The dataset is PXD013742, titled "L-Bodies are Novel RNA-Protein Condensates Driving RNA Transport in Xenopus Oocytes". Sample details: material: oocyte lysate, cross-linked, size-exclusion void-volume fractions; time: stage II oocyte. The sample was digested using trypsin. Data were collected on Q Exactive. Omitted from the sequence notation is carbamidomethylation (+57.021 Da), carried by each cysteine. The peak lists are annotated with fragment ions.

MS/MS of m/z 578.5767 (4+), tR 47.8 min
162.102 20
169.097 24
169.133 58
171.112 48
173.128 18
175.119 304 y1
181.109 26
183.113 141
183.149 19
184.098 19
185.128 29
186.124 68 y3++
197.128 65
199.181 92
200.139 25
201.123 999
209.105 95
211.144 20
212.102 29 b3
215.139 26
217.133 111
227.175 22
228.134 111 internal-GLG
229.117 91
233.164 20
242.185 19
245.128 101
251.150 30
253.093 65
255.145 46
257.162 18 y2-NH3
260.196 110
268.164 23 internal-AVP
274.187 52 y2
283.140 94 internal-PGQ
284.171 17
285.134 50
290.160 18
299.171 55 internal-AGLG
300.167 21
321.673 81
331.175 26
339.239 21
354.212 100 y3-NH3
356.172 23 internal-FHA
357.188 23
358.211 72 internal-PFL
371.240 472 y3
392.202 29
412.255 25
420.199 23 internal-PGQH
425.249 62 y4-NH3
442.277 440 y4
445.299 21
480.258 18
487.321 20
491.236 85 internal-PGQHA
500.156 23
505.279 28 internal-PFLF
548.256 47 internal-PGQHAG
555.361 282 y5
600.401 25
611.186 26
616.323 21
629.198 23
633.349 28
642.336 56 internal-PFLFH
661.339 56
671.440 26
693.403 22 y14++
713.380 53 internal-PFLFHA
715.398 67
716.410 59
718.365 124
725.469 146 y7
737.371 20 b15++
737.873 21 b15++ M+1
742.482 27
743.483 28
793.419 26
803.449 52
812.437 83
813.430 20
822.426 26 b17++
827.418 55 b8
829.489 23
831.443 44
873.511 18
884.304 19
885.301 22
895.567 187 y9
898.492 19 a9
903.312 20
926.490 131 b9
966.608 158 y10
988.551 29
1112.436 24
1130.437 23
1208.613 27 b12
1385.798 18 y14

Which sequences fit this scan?
GGPFLFHAVPGQHAGLGIIAPVR 0.99

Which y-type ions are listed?
y1, y2, y3, y4, y5, y7, y9, y10 and y14.

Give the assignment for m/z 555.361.
m/z 555.361 is identified as y5, representing the last 5 residues (IAPVR), charge 1+.